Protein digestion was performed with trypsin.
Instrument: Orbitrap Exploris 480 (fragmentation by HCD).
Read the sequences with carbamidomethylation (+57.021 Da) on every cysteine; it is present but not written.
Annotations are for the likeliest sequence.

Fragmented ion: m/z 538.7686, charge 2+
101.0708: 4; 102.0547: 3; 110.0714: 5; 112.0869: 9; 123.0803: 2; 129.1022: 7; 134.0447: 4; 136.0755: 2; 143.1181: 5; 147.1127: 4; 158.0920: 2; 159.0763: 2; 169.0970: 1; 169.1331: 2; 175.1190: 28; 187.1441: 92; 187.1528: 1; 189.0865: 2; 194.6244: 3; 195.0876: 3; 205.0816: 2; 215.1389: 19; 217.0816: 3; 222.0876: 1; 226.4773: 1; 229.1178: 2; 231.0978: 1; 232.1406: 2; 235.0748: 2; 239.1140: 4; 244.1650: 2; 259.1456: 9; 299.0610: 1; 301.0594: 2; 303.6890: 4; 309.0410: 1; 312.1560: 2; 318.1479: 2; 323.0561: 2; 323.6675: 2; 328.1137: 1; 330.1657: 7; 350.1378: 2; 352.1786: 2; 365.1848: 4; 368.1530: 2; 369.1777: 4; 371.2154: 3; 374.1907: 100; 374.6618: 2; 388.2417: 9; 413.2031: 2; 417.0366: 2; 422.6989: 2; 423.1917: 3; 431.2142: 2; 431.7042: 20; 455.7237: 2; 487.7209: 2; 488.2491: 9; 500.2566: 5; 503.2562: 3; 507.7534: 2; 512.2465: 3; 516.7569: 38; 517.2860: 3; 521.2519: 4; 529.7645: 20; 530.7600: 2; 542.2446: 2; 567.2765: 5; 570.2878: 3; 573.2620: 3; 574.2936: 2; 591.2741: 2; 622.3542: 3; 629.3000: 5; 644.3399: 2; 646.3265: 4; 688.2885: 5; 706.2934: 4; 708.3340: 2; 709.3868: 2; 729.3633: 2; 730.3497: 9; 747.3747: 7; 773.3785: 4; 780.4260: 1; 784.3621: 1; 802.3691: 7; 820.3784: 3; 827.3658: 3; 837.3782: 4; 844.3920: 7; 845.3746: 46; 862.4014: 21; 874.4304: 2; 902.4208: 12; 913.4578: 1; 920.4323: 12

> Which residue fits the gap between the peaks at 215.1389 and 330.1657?
The interval measures 115.0268 and matches aspartate (D), residue mass 115.0269.

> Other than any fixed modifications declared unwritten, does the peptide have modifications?
No, nothing to report.

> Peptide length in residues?
9 residues.

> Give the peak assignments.
y1 +R	175.1190
y3 +GR	388.2417
y4 +E	517.2860
y4^2	259.1456
y5 +E	646.3265
y5^2	323.6675
y6 +T	747.3747
y6^2	374.1907
y7 +D	862.4014
y7^2	431.7042
y8^2 +I	488.2491
b2 +TI	215.1389
b3 +D	330.1657
b4 +T	431.2142
b8	902.4208
y1-17	158.0920
y3-17	371.2154
y4-17	500.2566
y5-17	629.3000
y6-18	729.3633
y6-17	730.3497
y6-18^2	365.1848
y7-18	844.3920
y7-17	845.3746
y7-18^2	422.6989
y7-17^2	423.1917
b3-18	312.1560
b4-18	413.2031
b5-18	542.2446
a2	187.1441
a8	874.4304
parent-18^2	529.7645
DT-28 internal	189.0865
DT internal	217.0816
ID internal	229.1178
TE internal	231.0978
imm(E)	102.0547
imm(R-17)	112.0869

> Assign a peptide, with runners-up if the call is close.
1. TIDTEEGRR (prob. 99%)